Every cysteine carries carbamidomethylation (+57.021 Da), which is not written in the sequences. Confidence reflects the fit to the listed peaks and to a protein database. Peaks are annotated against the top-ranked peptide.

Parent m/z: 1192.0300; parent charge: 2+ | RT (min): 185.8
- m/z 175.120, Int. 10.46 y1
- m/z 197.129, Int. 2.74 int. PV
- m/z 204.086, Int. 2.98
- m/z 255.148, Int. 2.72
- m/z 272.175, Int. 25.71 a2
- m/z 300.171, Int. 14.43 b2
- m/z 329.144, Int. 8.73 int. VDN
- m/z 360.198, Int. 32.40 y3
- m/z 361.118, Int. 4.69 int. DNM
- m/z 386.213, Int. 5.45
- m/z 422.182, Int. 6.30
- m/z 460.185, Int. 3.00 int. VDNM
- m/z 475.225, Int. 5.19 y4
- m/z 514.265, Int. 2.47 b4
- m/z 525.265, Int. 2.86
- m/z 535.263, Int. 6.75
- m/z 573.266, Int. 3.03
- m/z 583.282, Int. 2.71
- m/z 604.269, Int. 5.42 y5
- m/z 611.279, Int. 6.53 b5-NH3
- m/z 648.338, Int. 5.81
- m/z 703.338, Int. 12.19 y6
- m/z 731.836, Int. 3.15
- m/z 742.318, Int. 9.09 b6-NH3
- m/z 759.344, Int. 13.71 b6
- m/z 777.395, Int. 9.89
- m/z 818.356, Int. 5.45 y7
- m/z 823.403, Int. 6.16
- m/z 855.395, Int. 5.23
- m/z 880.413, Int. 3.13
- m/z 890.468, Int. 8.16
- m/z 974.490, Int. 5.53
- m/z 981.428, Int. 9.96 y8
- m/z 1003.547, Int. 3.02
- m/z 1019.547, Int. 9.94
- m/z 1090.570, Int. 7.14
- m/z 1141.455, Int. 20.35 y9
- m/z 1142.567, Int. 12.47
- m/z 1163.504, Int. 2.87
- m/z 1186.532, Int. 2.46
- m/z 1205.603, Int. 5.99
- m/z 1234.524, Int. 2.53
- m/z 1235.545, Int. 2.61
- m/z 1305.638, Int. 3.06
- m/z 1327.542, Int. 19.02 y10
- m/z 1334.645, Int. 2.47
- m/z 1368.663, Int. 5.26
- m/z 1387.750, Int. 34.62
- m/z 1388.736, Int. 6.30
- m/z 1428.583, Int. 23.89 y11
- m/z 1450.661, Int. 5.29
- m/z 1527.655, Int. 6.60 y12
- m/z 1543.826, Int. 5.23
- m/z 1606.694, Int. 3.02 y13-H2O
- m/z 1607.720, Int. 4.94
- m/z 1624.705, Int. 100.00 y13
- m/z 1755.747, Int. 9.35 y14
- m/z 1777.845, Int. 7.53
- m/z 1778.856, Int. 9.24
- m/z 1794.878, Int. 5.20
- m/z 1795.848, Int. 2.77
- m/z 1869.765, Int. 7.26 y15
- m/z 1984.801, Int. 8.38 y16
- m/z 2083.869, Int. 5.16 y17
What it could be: {"WIVDNMPVTWCYDVEDGQR": "near certain, 99%"}
Formula: C105H151N27O33S2 | Mass error: +1.9 ppm | Source protein: Transmembrane 9 superfamily member 2 (TM9SF2, Q99805) | Position in protein: 154-172

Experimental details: The material is from Homo sapiens. The method of fragmentation was HCD.